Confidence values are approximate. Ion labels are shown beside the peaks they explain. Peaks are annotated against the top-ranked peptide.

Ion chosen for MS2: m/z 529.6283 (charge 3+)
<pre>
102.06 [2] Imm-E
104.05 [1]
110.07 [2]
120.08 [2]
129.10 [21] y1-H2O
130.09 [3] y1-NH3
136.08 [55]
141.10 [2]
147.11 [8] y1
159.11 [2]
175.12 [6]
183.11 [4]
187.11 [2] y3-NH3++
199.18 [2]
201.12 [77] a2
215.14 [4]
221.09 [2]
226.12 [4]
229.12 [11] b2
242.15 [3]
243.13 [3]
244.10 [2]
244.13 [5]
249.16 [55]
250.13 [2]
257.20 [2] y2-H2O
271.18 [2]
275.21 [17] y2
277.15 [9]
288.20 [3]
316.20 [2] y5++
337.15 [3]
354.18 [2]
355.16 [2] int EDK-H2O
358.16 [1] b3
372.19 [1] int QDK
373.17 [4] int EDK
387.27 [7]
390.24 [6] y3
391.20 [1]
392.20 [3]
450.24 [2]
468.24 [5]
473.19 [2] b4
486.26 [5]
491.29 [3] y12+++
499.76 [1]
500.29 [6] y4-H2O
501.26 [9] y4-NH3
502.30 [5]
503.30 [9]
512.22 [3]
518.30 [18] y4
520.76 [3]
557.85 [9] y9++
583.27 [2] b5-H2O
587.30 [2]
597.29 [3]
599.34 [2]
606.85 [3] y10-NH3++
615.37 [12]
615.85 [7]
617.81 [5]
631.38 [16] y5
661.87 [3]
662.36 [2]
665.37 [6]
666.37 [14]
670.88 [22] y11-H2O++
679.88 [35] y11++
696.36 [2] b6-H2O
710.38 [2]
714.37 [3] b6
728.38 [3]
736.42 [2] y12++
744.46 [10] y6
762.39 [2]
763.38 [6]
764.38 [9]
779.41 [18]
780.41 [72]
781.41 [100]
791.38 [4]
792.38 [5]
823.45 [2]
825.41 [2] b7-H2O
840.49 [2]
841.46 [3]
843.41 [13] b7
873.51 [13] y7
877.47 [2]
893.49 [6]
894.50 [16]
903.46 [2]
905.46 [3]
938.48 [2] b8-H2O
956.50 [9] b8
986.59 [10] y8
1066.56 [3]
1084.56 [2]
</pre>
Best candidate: DLEDKLELIQDKK, high, 99%
Mods: none
Formula: C69H119N17O25
Calculated mass: 1585.8563 Da
Explained intensity: 39%
Cleavages seen: 12 of 12
Organism: Methanococcus maripaludis
Observed mass: 1585.863 Da
Order not shown by the fragments: none
Likely co-fragmented peptide: YINYDVIR [z=2] - y1 at 175.12, b2 at 277.15, y2 at 288.20, y3 at 387.27, b3 at 391.20, y4 at 502.30, y5 at 665.37, y6 at 779.41

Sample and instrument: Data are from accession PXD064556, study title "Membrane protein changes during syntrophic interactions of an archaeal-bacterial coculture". Organisms in this study: Nitratidesulfovibrio vulgaris str. Hildenborough and Methanococcus maripaludis S2. Sample details: treatment: monoculture; material: whole cells; medium: CCMA medium, anaerobic, 37 °C; time: stationary phase. Protease: trypsin. Spectra were recorded on Orbitrap Exploris 480 using HCD fragmentation.